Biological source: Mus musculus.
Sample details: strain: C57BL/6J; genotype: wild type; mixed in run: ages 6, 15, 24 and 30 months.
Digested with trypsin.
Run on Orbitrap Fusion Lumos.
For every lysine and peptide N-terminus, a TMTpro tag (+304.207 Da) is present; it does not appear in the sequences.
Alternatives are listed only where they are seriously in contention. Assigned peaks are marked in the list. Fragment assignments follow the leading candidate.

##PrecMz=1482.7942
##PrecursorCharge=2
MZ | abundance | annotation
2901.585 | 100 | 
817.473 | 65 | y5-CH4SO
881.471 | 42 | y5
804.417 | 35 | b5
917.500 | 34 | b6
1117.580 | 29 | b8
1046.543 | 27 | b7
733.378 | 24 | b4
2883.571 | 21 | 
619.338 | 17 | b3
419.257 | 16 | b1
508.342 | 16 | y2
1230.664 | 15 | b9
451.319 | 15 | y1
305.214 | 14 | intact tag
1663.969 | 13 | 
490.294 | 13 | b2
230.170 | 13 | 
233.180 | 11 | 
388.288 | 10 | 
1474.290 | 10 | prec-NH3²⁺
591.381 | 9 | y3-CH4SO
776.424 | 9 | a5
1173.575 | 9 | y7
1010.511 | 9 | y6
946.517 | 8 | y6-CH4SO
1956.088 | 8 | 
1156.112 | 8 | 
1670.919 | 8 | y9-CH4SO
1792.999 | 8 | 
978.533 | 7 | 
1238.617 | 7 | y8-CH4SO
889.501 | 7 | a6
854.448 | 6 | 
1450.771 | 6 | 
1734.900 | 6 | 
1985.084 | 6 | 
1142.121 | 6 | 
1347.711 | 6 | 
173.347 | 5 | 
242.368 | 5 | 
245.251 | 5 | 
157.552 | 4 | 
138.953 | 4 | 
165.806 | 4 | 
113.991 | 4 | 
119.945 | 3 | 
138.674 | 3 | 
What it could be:
- NAENAIEALKEYEPEM[Oxidation]GK, probability 99%
Mods: oxidation on M16; Chemical formula: C111[13C]21H213N25[15N]6O42S; Share of listed intensity explained: 62%; Cleavages seen: 14 of 17; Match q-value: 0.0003; Residues whose order the peaks leave open: K10-E11, P14-M16